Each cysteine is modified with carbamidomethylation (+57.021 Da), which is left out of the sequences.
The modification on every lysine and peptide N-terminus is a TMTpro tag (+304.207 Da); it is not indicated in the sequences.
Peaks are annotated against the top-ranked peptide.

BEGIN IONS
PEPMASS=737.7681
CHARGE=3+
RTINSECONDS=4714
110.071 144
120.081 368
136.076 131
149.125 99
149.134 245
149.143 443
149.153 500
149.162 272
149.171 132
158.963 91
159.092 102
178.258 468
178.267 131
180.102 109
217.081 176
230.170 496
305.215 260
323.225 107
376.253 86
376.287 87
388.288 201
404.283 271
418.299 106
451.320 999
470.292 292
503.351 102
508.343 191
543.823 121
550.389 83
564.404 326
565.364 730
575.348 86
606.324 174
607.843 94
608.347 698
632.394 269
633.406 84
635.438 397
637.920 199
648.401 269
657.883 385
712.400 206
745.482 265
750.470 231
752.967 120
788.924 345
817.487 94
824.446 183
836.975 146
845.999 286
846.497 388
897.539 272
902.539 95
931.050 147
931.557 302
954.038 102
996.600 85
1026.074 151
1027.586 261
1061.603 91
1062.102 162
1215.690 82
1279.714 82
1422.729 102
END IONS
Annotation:
451.320  y1 +K
564.404  y2 +L
635.438  y3 +A
750.470  y4 +D
897.539  y5 +F
996.600  y6 +V
470.292  b3++ +KSD
543.823  b4++ +F
1215.690  b5 +E
608.347  b5++
657.883  b6++ +V
788.924  b8++ +FD
824.446  b9++ +A
120.081  F immonium
305.215  whole tag
Leading candidate: KSDFEVFDALK
Estimated confidence: 99%
Formula: C84[13C]21H166N16[15N]6O28 | Calculated mass: 2210.2769 Da | Precursor mass error: +2.5 ppm | Cleavages seen: 8 of 10 | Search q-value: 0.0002 | Protein match: 5'-AMP-activated protein kinase subunit beta-2 (Prkab2, Q6PAM0) | Stretches of unproven order: K1-D3

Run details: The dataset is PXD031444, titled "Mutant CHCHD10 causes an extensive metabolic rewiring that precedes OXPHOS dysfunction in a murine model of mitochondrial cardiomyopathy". The specimen is from Mus musculus. Conditions of this sample: material: heart. Proteins were proteolysed with trypsin. Instrument: Orbitrap Fusion Lumos (fragmentation by HCD).